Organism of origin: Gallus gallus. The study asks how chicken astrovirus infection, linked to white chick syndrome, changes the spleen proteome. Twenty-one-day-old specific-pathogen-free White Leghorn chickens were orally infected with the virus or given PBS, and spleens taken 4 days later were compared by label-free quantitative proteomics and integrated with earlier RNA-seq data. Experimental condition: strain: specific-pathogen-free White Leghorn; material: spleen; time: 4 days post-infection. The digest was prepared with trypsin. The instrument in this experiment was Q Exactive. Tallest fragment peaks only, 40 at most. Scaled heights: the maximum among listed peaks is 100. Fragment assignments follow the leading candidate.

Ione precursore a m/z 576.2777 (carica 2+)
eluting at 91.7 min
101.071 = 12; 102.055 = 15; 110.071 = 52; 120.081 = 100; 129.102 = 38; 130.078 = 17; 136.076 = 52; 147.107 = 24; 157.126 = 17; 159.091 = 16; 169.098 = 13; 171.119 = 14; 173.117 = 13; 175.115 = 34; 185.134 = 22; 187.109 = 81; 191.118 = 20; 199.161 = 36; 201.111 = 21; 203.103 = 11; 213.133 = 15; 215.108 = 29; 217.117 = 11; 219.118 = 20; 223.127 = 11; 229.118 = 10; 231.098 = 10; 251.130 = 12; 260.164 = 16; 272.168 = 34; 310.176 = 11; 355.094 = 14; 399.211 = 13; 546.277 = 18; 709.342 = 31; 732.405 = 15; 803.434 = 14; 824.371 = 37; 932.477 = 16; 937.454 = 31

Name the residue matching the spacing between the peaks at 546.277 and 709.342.
Observed 163.065, residue mass 163.063, matched to tyrosine (Y).

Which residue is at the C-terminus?
Arginine, symbol R.

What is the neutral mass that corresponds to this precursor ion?
1150.541 Da, from (m/z − 1.00728) × 2.

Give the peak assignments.
399.211: y3 +HSR, 546.277: y4 +F, 709.342: y5 +Y, 824.371: y6 +D, 937.454: y7 +L, 310.176: b3-H2O, 187.109: a2, 229.118: int LD, 110.071: H immonium, 120.081: F immonium, 136.076: Y immonium

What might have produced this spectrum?
DVLDYFHSR, probability 0.99

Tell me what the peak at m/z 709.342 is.
The peak at m/z 709.342 comes from y5, that is, the last 5 residues (YFHSR), charge 1+.

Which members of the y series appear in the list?
y3, y4, y5, y6 and y7.

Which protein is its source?
Retinoic acid receptor responder protein 2 (A0A0K0PUH6), residues 29 to 37 (shared; other genes: 1).